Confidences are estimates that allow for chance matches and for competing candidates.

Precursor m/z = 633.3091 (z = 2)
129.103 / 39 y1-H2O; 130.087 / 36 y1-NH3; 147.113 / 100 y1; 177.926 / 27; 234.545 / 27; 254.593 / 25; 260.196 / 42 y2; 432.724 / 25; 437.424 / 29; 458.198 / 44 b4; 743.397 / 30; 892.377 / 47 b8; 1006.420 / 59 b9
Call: RADDFTADNLK (0.90)
Calculated mass: 1264.6048 Da
Bonds covered: 4 of 10
Source protein: Flagellar protein FliL (fliL, Q18D03)
Residues: 107-117
Taxon: Clostridioides difficile
Observed mass: 1264.604 Da

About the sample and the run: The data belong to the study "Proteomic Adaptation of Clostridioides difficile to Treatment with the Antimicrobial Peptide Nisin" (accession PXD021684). The sample originates from Clostridioides difficile 630. Digested with trypsin. Fragmentation was carried out by HCD.